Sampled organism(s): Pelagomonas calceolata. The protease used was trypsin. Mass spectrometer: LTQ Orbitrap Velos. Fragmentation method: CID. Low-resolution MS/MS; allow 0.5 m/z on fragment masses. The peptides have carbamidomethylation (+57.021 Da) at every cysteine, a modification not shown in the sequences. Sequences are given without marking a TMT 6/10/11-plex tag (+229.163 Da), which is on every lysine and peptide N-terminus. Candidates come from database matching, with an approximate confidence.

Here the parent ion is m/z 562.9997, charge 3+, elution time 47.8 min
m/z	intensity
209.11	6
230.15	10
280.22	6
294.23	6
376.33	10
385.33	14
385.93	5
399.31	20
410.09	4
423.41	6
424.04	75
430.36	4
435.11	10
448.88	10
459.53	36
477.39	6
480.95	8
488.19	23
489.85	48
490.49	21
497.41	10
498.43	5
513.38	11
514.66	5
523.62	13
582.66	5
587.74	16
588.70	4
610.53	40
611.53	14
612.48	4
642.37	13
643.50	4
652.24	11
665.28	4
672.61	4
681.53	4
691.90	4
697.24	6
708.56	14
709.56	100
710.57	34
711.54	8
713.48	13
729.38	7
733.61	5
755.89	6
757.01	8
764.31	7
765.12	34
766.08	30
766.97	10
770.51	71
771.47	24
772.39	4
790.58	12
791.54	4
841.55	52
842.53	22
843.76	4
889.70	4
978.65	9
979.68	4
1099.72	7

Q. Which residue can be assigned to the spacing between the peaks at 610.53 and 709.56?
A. The spacing comes out at 99.03. That corresponds to valine (V), residue mass 99.07.

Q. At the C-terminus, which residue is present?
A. Arginine, written R.

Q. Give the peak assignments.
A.
- 709.56: b5
- 424.04: b6^2+
- 770.51: y7
- 841.55: y8
- 489.85: y9^2+
- 610.53: b4
- 459.53: b7^2+
- 710.57: b5 M+1
- 771.47: y7 M+1
- 488.19: b8^2+
- 842.53: y8 M+1
- 587.74: b10^2+ or y11-NH3^2+
- 708.56: b12^2+
- 611.53: b4 M+1
- 385.33: y3
- 642.37: y5
- 523.62: b9^2+
- 713.48: y6
- 652.24: b11^2+ or y12^2+
- 513.38: y4
- 497.41: b3
- 978.65: y9
- 757.01: b13^2+
- 480.95: y9-H2O^2+
- 385.93: y7^2+
- 979.68: y9 M+1
- 681.53: a5
- 643.50: y5 M+1

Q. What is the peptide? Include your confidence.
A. GPLLVHAGAEQLPR, confident, 99%

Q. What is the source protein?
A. Large ribosomal subunit protein uL4 C-terminal domain-containing protein (PECAL_5P07930, A0A8J2SYK0), residues 206 to 219.

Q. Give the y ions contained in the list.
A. y3, y4, y5, y6, y7, y8 and y9.